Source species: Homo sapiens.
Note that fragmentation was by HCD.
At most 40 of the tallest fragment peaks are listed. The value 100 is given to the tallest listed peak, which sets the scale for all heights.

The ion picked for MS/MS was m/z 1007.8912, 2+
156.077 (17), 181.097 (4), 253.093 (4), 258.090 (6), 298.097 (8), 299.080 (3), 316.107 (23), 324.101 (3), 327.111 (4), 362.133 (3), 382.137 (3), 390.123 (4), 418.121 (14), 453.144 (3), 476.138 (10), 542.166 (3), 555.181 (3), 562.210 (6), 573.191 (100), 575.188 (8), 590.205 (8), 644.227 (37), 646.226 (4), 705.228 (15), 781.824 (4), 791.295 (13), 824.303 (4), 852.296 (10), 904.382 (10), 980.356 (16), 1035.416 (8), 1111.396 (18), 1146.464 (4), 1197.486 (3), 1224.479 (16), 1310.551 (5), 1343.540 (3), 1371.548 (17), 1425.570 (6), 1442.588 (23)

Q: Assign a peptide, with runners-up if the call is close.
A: YC[Carbamidomethyl]EHDFQMLFAPC[Carbamidomethyl]C[Carbamidomethyl]H [99%]

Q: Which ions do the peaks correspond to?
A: 156.077: y1+; 253.093: internal HD; 258.090: internal PC[Carbamidomethyl]; 298.097: y2-H2O+; 316.107: y2+; 324.101: b2+; 382.137: internal EHD; 418.121: internal PC[Carbamidomethyl]C[Carbamidomethyl]; 453.144: b3+; 476.138: y3+; 542.166: internal C[Carbamidomethyl]EHD; 555.181: y4-H2O+; 562.210: a4+; 573.191: y4+; 590.205: b4+; 644.227: y5+; 705.228: b5+; 781.824: y12++; 791.295: y6+; 824.303: a6+; 852.296: b6+; 904.382: y7+; 980.356: b7+; 1035.416: y8+; 1111.396: b8+; 1224.479: b9+; 1310.551: y10+; 1371.548: b10+; 1425.570: y11+; 1442.588: b11+

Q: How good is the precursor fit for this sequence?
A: The calculated m/z is 1007.8888, so the error is +2.4 ppm.

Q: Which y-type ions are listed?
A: y1, y2, y3, y4, y5, y6, y7, y8, y10, y11 and y12.

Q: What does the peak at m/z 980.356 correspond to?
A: The annotation at m/z 980.356 is b7+, which stands for the first 7 residues (YCEHDFQ), charge 1+.